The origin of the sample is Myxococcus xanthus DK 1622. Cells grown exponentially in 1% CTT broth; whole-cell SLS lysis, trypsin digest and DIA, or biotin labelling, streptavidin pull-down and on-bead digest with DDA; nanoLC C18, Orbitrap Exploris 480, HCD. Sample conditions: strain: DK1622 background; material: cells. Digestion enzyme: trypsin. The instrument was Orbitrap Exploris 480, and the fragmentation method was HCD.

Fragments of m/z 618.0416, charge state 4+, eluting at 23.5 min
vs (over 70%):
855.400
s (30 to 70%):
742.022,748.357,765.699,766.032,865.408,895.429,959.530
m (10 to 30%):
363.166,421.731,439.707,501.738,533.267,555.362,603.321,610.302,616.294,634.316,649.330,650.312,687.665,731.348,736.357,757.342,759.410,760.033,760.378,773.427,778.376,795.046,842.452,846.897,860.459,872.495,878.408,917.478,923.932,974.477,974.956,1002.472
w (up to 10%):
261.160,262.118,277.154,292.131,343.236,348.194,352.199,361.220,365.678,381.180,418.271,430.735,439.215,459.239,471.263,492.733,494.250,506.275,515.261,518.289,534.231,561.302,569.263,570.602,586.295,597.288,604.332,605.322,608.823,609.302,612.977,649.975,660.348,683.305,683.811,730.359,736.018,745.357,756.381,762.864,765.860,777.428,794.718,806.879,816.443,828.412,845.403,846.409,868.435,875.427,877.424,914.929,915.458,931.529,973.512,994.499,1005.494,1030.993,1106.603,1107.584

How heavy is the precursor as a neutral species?
With 1.00728 as the proton mass, (m/z − 1.00728) × 4 = 2468.137 Da.

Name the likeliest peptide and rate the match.
SSAYLTHPVFNSYHSETEMLR
Match probability: 99%

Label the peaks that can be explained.
* 348.194 = AYL internal
* 352.199 = LTH internal
* 381.180 = y6-NH3++
* 492.733 = y8-H2O++
* 501.738 = y8++
* 515.261 = YLTH internal
* 570.602 = y14+++
* 609.302 = b11++
* 616.294 = y15+++
* 649.330 = y5
* 649.975 = y16+++
* 683.811 = y11++
* 687.665 = y17+++
* 742.022 = y18+++
* 757.342 = y12++
* 760.378 = b7
* 765.699 = b20+++
* 766.032 = b20+++ isotope
* 778.376 = y6
* 794.718 = y20+++
* 806.879 = y13++
* 846.409 = b15++
* 846.897 = y14-NH3++
* 855.400 = y14++
* 865.408 = y7
* 914.929 = y15-H2O++
* 923.932 = y15++
* 1002.472 = y8
* 1030.993 = y17++
Likely interfering peptide: FLRQDVTVFNTGDSVR (3+, m/z 618.65): b2 261.160, y3 361.220, y5 533.267, y6 634.316, b5 660.348, y7 748.357, b7 860.459, y8 895.429, b8 959.530, y9 994.499, b9 1106.603